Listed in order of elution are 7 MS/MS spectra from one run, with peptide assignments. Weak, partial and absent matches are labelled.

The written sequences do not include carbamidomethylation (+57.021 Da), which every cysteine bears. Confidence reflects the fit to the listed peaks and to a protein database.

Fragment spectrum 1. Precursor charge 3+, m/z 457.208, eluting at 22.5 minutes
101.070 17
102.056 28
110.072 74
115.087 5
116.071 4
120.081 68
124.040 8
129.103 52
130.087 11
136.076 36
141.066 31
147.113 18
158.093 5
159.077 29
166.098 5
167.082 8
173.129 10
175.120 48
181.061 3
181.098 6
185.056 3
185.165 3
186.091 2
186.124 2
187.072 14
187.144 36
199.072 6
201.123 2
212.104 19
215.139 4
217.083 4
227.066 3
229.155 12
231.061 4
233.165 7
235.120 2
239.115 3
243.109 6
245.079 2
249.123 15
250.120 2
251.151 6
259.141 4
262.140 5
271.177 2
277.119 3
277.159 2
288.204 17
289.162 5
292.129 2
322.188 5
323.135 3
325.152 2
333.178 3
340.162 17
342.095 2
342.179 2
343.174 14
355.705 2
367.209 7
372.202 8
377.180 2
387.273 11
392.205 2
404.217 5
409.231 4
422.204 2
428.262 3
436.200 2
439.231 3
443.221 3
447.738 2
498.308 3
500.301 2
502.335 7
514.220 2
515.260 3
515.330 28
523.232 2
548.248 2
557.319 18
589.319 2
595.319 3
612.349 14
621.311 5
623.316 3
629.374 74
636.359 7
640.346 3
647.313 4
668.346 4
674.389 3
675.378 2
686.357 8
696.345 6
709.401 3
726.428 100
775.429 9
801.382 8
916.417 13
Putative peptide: unknown
Precursor neutral mass: 1368.602 Da

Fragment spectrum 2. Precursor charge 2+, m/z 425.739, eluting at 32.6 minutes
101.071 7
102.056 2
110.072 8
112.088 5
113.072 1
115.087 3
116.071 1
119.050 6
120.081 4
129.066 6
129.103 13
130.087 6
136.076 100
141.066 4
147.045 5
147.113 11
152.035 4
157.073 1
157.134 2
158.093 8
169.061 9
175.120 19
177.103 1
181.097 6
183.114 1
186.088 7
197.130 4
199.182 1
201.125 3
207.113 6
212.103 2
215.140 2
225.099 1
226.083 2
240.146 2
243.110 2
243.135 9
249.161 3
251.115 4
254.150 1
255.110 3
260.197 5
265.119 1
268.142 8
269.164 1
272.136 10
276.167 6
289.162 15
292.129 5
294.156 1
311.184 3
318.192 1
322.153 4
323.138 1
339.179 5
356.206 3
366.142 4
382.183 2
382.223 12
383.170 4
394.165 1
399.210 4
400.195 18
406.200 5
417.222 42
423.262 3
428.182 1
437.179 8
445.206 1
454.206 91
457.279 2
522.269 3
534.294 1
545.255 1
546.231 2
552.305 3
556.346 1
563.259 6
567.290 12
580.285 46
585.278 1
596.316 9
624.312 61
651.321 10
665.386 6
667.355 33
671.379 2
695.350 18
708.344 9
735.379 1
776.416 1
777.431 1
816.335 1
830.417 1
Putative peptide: GQLEYIK (fair)
Precursor neutral mass: 849.463 Da
Peaks accounted for:
* 101.071 = imm Q
* 102.056 = imm E
* 129.103 = y1-H2O
* 130.087 = y1-NH3
* 136.076 = imm Y
* 147.113 = y1
* 158.093 = a2
* 169.061 = b2-NH3
* 186.088 = b2
* 260.197 = y2
* 268.142 = y4-NH3++
* 406.200 = LEY internal
* 417.222 = p-NH3++
* 423.262 = y3
* 534.294 = y4-H2O
* 552.305 = y4
* 665.386 = y5
* 776.416 = y6-NH3

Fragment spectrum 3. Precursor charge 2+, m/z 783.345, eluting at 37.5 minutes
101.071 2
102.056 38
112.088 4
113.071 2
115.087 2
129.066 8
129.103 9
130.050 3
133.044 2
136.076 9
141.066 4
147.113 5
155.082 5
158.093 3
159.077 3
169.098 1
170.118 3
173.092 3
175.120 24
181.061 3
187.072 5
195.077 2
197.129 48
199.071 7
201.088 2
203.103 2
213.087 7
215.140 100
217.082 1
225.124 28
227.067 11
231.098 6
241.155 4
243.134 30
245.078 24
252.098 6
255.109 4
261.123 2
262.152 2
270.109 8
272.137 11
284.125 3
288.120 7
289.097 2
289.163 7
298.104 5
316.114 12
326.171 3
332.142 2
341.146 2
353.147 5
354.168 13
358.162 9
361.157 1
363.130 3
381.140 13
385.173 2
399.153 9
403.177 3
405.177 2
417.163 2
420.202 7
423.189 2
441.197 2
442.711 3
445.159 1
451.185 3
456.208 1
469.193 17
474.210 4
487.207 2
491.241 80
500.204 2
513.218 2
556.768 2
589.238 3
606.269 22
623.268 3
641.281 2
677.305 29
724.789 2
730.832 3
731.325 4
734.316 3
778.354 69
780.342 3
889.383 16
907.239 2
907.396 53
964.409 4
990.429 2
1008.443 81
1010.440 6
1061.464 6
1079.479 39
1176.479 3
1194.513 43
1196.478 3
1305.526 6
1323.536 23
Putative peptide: not identified
Precursor neutral mass: 1564.675 Da

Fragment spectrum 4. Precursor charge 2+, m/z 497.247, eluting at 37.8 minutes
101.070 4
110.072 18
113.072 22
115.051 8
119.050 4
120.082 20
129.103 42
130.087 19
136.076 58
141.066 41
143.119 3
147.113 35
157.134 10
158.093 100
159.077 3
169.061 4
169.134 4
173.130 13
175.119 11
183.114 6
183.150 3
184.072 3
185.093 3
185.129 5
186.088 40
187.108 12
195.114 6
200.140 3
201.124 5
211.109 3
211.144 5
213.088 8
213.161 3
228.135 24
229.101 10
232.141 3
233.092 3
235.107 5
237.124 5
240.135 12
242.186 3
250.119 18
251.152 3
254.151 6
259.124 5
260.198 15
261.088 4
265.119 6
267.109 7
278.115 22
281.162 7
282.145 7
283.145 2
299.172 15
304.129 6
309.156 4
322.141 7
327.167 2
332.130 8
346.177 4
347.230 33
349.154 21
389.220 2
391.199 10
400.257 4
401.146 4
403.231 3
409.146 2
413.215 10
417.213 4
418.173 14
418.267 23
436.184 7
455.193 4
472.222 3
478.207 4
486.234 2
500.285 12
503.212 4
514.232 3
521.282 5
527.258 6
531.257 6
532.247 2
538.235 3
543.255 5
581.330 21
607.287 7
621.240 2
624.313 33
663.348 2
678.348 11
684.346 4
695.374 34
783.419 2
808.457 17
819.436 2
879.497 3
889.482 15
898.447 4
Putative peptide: no confident match
Precursor neutral mass: 992.479 Da
A peptide near this m/z would explain some peaks: NALNYASLK, charge 2, m/z 497.27; its peaks: y1 147.113, b2 186.088, y2 260.198, b3 299.172, y3 347.230, b4 413.215, y4 418.267, y5 581.330, y6 695.374, y7 808.457, y8 879.497

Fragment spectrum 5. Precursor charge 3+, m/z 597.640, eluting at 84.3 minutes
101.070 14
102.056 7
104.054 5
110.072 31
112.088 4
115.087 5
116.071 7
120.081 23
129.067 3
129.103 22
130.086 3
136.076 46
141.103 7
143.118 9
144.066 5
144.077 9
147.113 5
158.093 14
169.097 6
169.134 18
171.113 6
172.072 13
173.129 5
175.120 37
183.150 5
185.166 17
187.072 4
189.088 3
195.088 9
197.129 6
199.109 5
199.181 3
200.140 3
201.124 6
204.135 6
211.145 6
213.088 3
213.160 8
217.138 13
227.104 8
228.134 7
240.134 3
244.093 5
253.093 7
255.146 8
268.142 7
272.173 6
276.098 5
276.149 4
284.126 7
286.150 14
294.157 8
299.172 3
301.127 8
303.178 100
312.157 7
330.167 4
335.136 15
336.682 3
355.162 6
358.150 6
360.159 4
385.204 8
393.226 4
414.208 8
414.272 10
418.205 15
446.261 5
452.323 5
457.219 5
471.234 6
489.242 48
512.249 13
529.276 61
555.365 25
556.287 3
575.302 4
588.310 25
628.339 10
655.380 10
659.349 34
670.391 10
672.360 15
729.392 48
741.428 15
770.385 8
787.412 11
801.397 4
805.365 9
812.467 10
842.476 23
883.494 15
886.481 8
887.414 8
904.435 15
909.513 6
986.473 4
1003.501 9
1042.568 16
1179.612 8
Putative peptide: unassigned
Precursor neutral mass: 1789.898 Da
A peptide near this m/z would explain some peaks: NGYLYHGVVQAVADGAR, charge 3, m/z 597.31; its peaks: b2 172.072, y1 175.120, y3 303.178, b3 335.136, y4 418.205, y5 489.242, y6 588.310, y7 659.349, b7 805.365, b8 904.435, b9 1003.501, y11 1042.568

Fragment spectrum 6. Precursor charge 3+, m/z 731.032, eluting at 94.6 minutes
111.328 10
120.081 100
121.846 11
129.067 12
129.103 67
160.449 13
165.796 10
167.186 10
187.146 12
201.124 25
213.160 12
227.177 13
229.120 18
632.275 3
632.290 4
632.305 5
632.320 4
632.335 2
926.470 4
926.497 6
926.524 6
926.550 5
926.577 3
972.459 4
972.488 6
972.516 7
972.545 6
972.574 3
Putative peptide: no confident match
Precursor neutral mass: 2190.074 Da

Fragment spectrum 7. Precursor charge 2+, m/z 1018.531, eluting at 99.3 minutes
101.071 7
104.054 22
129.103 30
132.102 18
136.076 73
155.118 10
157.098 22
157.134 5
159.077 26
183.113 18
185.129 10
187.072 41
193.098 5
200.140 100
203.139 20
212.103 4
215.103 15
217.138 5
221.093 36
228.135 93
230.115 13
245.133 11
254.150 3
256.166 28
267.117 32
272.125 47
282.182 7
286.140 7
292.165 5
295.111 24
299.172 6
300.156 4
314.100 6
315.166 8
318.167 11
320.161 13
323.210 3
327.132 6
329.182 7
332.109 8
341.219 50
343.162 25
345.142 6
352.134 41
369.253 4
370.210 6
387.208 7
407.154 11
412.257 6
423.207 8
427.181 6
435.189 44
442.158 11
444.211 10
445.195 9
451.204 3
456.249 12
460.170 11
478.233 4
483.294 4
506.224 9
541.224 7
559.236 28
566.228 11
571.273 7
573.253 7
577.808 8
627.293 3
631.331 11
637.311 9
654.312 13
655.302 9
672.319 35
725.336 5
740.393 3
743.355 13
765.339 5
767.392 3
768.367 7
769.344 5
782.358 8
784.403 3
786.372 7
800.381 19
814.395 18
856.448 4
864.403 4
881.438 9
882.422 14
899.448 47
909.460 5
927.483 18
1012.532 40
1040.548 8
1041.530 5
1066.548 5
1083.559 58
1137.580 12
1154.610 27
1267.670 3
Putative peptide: unassigned
Precursor neutral mass: 2035.047 Da

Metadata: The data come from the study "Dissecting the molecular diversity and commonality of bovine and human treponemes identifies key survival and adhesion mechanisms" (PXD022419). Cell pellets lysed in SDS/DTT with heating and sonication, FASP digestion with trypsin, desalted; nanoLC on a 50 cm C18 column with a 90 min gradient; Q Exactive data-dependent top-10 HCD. Experimental condition: organism: Treponema sp. T19; material: cell pellet. Protein digestion was performed with trypsin. The peptides were measured on Q Exactive.